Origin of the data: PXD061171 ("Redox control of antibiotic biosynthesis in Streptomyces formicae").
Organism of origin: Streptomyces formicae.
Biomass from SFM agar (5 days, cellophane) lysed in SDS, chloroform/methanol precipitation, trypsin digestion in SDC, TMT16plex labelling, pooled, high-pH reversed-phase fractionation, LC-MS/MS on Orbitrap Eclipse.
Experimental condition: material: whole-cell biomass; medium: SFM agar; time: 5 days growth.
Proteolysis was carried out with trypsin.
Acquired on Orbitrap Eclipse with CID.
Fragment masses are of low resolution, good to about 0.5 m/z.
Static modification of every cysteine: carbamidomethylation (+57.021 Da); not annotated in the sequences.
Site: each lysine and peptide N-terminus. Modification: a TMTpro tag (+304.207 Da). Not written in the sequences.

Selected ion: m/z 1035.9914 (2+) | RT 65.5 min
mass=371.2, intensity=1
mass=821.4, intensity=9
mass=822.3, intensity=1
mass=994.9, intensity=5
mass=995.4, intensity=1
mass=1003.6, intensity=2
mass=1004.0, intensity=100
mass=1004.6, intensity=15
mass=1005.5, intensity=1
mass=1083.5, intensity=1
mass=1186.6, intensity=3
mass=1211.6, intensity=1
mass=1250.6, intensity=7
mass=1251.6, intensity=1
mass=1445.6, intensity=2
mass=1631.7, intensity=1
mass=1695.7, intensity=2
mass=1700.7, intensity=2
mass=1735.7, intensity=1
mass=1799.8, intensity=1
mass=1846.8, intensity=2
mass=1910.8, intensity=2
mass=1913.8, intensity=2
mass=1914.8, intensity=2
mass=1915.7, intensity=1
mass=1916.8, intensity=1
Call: ASYSM[Oxidation]QFDSYAEVPR, highly likely
Modifications: oxidation on M5
Monoisotopic mass: 2069.9689 Da
Intensity explained: 15%
Cleavages seen: 4 of 14
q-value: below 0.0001
Protein: Elongation factor G (fusA, A0ABY3WDV1)
Position in protein: 681-695
Protein's organism: Streptomyces formicae
Interpreted peaks: 821.4: y7; 1250.6: b8; 1695.7: y14; 1700.7: b12; 1799.8: b13; 822.3: y7+i; 371.2: y3; 1251.6: b8+i